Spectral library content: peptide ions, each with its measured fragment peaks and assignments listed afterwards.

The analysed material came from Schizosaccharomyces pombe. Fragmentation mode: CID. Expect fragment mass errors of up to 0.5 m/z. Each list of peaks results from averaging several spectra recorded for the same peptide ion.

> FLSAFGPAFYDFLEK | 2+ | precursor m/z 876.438
1186.5  100 (y10)
1129.5  78 (y9)
1187.6  39 (y10 isotope)
1333.6  38 (y11)
1130.6  23 (y9 isotope)
814.4  20 (y6)
1334.5  17 (y11 isotope)
746.4  15 (y13++)
840.9  14
961.4  13 (y7)
1491.6  11 (y13)
867.5  10 (precursor-H2O++)
667.5  9 (y11++)
566.3  9 (b5)
605.3  9 (b6-H2O)
737.5  9 (y13-H2O++)
1404.6  9 (y12)
492.1  8
623.3  8 (b6)
651.4  7 (y5)
536.5  7
548.2  7 (b5-H2O)
938.5  7 (b9)
855.6  6
435.1  6
815.3  5 (y6 isotope)
920.5  5 (b9-H2O)
1492.6  5 (y13 isotope)
962.5  4 (y7 isotope)
1032.3  4
773.4  4 (b8-H2O)
991.1  4
594.0  4 (y10++)
1216.6  4 (b11)
845.3  4
345.2  4
967.5  4
703.0  4 (y12++)
1405.6  4 (y12 isotope)
794.5  4
720.0  3
660.2  3
835.4  3
939.5  3 (b9 isotope)
791.2  3
389.4  3
1605.6  3 (b14)
401.1  3 (b4-H2O)
1606.6  3 (b14 isotope)
1102.5  3
1198.4  3
807.4  3
538.5  3
834.1  3
1040.3  3
390.3  3
1589.0  3
521.4  3
1217.3  3
531.1  3
288.2  3
681.9  3
1363.4  3
493.4  3
Match confidence: 99%

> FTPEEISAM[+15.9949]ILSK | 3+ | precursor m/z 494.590
617.5  100 (y11++)
477.1  91
485.1  73
482.9  71
476.2  69
624.8  68 (b11++)
383.5  65 (y7++)
717.4  60 (b6)
765.5  51 (y7)
604.3  44 (b5)
608.5  31 (y11-H2O++)
234.2  27 (y2)
678.5  27 (y6)
607.4  26 (y5)
668.2  26 (y12++ or b12++)
627.7  25
473.7  24
459.3  20
1135.5  19 (b10)
568.4  18 (b10++)
439.9  17 (y8++)
699.5  17
249.1  16 (b2)
532.3  14
460.3  14
732.6  14
611.1  14
429.5  13
435.3  13
221.1  13 (a2)
619.3  13
345.2  12
466.3  12
766.5  12 (y7 isotope)
586.2  12
571.4  12
615.6  12
718.4  11 (b6 isotope)
463.4  11
625.9  11
597.3  11
394.0  11
605.3  10 (b5 isotope)
609.6  10
216.2  10 (y2-H2O)
347.3  10 (y3)
584.4  10
1022.7  10
467.3  10
635.3  10
359.3  9 (b6++)
438.4  9 (b8++)
395.6  9
374.4  9
403.8  9
581.6  9
450.5  9
436.4  9
376.3  9
786.6  9
641.6  9
448.2  9
787.5  9
679.4  8 (y6 isotope)
Match confidence: 99%

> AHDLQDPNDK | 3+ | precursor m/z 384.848
340.7  100 (b6++)
473.3  89 (y4)
588.3  89 (y5)
283.1  85 (b5++)
375.1  52
375.9  50
237.2  36 (y4++)
332.0  31
367.1  27
372.2  26
294.7  23 (y5++)
378.0  19
454.3  17
680.3  16 (b6)
437.3  16 (b4)
349.5  15
175.2  15
373.1  15
269.1  14
318.2  12
565.2  11 (b5)
366.1  11
325.2  11
368.2  10
589.4  9 (y5 isotope)
452.3  9
474.3  9 (y4 isotope)
158.1  7
362.4  7
260.6  7
297.3  7
550.2  7
363.3  7
358.6  6
324.1  5 (b3)
274.3  5
370.4  5
283.7  5
354.4  5
379.0  5
369.1  5
442.9  5
371.6  4
435.2  4
462.3  4
541.3  4 (y9++)
350.0  4
323.2  4
360.2  4
348.3  4
415.4  4 (y7++)
339.4  4
353.0  4
350.9  3
343.1  3
309.3  3
228.2  3
320.4  3
244.2  3
503.9  3
357.2  3
129.2  3
332.8  3
227.3  3
Match confidence: 99%

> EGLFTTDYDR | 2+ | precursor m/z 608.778
590.7  100
770.3  66 (y6)
669.3  56 (y5)
581.9  53
917.4  33 (y7)
568.3  24 (y4)
599.9  19 (precursor-H2O++)
530.3  18 (b5-H2O)
512.2  18
453.3  13 (y3)
771.4  10 (y6 isotope)
429.2  7 (b4-H2O)
670.4  7 (y5 isotope)
918.4  7 (y7 isotope)
290.2  6 (y2)
569.2  6 (y4 isotope)
459.3  5
401.2  5
596.3  5
583.1  5
555.8  4
909.3  4
573.9  4
300.2  4 (b3)
734.2  4
506.9  4
600.5  4
572.4  4
746.4  4 (b7-H2O)
848.4  4
587.4  4
595.4  4
728.2  4
682.5  3
548.4  3 (b5)
450.3  3
447.3  3 (b4)
597.1  3
752.4  3 (y6-H2O)
651.5  3
521.3  3
613.3  3
441.4  3
531.3  3 (b5-H2O isotope)
419.3  3 (a4)
526.3  3
547.5  3
578.2  3
688.5  2
515.7  2
1024.3  2
687.5  2
513.4  2
764.4  2 (b7)
557.1  2
631.5  2
430.2  2 (b4-H2O isotope)
1042.5  2 (b9)
588.5  2
593.1  2
569.9  2
710.4  2
592.0  2
282.2  2 (b3-H2O)
Match confidence: 99%